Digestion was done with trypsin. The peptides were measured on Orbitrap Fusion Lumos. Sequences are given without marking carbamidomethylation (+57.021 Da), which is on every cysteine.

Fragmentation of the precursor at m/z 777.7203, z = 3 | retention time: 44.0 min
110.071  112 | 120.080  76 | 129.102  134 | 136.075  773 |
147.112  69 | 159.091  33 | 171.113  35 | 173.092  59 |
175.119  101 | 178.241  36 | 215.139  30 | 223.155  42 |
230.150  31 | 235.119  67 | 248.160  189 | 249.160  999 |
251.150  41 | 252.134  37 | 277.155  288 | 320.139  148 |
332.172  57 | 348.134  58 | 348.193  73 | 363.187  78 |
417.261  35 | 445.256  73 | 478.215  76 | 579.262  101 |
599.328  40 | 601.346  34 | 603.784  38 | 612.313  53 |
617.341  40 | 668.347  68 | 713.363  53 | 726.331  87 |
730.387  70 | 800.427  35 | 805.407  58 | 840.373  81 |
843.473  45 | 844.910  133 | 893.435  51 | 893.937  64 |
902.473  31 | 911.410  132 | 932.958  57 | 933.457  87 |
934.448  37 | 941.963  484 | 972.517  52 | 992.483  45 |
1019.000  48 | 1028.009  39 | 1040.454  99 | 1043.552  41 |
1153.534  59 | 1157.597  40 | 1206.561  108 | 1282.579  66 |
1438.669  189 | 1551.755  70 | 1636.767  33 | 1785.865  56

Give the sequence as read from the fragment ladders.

In neutral form, the 3+ precursor at m/z 777.7203 has a mass of 2330.139 Da.

Reading from the C-terminal end, the y series starts at water plus a proton (19.018):
y1 147.112: +128.094 = K
y2 248.160: +101.048 = T
y3 363.187: +115.027 = D
y4 478.215: +115.028 = D
y5 579.262: +101.047 = T
y6 726.331: +147.069 = F
y7 840.373: +114.042 = N
y8 911.410: +71.037 = A
y9 1040.454: +129.044 = E
y10 1153.534: +113.080 = L/I
y11 1282.579: +129.045 = E
y 1438.669: +156.090 = a gap consistent with R, or G + V
y 1551.755: +113.086 = L/I
y 1785.865: +234.110 = a gap consistent with A + Y, or F + S, or H + P
From the final y ion to the whole peptide (MH+): 545.28 = unidentified residues

Starting from a proton (1.007), the b series reads from the N-terminus:
b2 277.155: +276.148 = a gap consistent with L/I + Y
b3 348.193: +71.038 = A

The complement of y 1785.865 lies 198.10 from b 348.193: a gap consistent with P + T

From these steps alone: <276.148>A<198.10><234.110>L<156.090>ELEANFTDDTK. Mass does not tell L from I, so L stands for either.

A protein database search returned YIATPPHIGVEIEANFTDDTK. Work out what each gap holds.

The gap of 276.148 is YI, calculated 276.147.
The gap of 198.10 is TP, calculated 198.100.
The gap of 234.110 is PH, calculated 234.112.
The gap of 156.090 is GV, calculated 156.090.
Calculated mass 2330.143 Da; observed 2330.139 Da.

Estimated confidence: almost certain
Fragment matches: y1+ (147.112), y2+ (248.160), y3+ (363.187), y4+ (478.215), y5+ (579.262), y6+ (726.331), y7+ (840.373), y8+ (911.410), y9+ (1040.454), y10+ (1153.534), y11+ (1282.579), y13+ (1438.669), y14+ (1551.755), y15++ (844.910), y16+ (1785.865), y16++ (893.435), y17++ (941.963), y18++ (992.483), y19++ (1028.009), b2+ (277.155), b3+ (348.193), y1-H2O+ (129.102), y2-H2O+ (230.150), y3-H2O++ (173.092), y17-H2O++ (932.958), y17-NH3++ (933.457), y19-H2O++ (1019.000), a2+ (249.160), IG internal (171.113), HI-CO internal (223.155), PH internal (235.119), HI internal (251.150), PPH internal (332.172), PPHI internal (445.256), PPHIGV internal (601.346), imm(H) (110.071), imm(F) (120.080), imm(Y) (136.075), y16++ isotope (893.937)